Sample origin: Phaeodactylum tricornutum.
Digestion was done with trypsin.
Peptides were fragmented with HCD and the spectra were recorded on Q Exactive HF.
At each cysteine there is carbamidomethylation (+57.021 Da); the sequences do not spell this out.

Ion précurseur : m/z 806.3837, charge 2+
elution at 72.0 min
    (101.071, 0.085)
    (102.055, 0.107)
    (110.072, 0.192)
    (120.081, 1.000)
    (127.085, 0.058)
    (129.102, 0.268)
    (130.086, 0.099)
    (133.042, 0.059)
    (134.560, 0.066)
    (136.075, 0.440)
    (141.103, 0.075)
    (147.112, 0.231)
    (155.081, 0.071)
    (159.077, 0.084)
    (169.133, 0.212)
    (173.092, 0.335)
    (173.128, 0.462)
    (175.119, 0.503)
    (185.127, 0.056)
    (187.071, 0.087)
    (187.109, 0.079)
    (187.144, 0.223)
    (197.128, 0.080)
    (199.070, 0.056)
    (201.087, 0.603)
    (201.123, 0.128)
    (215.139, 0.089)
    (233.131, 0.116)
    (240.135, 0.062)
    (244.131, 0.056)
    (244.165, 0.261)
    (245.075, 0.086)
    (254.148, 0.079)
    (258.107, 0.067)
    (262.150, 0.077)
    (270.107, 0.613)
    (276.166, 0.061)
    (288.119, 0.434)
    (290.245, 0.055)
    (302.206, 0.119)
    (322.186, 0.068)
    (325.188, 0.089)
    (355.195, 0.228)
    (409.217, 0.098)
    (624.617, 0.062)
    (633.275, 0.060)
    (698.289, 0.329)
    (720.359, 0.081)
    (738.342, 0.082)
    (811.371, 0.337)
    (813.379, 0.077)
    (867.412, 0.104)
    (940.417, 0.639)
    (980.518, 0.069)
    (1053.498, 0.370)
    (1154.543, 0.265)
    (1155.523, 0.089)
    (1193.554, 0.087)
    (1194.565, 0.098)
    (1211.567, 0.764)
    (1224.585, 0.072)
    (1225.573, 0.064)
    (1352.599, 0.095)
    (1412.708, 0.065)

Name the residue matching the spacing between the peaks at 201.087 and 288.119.
A difference of 87.032 is observed; it matches serine (S), residue mass 87.032.

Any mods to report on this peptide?
None.

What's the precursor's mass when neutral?
1610.753 Da, the result of (m/z minus 1.00728) times 2.

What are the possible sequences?
1. AESIGTIELCESFR (prob. 0.99)

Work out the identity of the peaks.
102.055: imm. E; 120.081: imm. F; 133.042: imm. C(cam); 159.077: int. GT; 173.092: a(2)+; 173.128: int. SI-CO; 175.119: y(1)+; 187.144: int. TI-CO; 197.128: int. TI-H2O; 201.087: b(2)+; 201.123: int. SI; 215.139: int. TI; 270.107: b(3)-H2O+; 288.119: b(3)+; 322.186: y(2)+; 409.217: y(3)+; 698.289: y(5)+; 811.371: y(6)+; 940.417: y(7)+; 1053.498: y(8)+; 1154.543: y(9)+; 1193.554: y(10)-H2O+; 1194.565: y(10)-H2O+ M+1; 1211.567: y(10)+

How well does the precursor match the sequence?
We calculate m/z 806.3878, so the error is -5.1 ppm.

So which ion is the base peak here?
At m/z 120.081 the ion is imm. F, which denotes the immonium ion of phenylalanine.

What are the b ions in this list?
b2 and b3.

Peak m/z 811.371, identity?
m/z 811.371 is labelled y(6)+, which refers to the last 6 residues (LCESFR), charge 1+.